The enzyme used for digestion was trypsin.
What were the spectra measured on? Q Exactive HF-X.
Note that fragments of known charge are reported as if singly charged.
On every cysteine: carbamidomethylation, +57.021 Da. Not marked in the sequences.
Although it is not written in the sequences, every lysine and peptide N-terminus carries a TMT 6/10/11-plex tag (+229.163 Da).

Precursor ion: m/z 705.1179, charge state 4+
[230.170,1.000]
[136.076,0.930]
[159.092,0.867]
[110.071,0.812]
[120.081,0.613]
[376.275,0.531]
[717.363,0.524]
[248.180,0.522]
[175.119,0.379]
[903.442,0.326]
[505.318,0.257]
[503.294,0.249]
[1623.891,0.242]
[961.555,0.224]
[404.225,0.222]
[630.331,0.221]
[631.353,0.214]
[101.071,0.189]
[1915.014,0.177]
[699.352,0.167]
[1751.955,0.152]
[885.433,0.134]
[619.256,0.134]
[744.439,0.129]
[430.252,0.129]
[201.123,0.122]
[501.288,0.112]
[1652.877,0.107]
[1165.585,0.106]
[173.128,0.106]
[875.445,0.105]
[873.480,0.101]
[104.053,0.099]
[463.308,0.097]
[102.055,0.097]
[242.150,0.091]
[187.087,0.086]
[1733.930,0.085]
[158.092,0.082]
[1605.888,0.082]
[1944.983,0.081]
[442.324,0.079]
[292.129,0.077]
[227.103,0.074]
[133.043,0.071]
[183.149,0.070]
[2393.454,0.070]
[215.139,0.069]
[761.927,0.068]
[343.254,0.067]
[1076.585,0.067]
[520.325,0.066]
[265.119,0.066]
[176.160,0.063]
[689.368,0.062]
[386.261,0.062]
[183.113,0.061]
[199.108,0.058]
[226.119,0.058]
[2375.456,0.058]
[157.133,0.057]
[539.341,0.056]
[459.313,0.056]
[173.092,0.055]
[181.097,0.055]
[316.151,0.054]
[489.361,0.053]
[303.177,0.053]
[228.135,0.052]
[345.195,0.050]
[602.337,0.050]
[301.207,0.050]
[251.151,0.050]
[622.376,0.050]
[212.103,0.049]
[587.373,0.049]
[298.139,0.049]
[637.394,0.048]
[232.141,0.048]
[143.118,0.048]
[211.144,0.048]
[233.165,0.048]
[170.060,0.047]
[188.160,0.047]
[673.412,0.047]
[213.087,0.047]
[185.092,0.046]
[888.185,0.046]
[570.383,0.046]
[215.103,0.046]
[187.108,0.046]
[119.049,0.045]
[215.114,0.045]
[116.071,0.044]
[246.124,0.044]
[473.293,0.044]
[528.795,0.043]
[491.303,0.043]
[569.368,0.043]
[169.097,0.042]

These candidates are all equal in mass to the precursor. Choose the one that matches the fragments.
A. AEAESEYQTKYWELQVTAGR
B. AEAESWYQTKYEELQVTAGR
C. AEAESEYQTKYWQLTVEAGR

It's B: AEAESWYQTKYEELQVTAGR.

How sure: firm
Labelled peaks: y1+ = 175.119, y2+ = 232.141, y3+ = 303.177, y4+ = 404.225, y5+ = 503.294, y6+ = 631.353, y7+ = 744.439, y8+ = 873.480, y10+ = 1165.585, y11++ = 761.927, y12+ = 1623.891, y13+ = 1751.955, y14+ = 1915.014, b1+ = 301.207, b2+ = 430.252, b3+ = 501.288, b4+ = 630.331, b5+ = 717.363, b6+ = 903.442, b10+ = 1652.877, b12+ = 1944.983, y1-NH3+ = 158.092, y2-NH3+ = 215.114, y12-H2O+ = 1605.888, y13-H2O+ = 1733.930, b5-H2O+ = 699.352, b6-H2O+ = 885.433, a3+ = 473.293, a4+ = 602.337, a5+ = 689.368, a6+ = 875.445, int(TA) = 173.092, int(VT-CO) = 173.128, int(VT-H2O) = 183.113, int(VT) = 201.123, int(QV) = 228.135, int(LQ) = 242.150, int(YQ) = 292.129, int(TK) = 459.313, int(QTK) = 587.373, int(TKY) = 622.376, imm Q = 101.071, imm E = 102.055, imm Y = 136.076, imm W = 159.092, cleaved tag = 230.170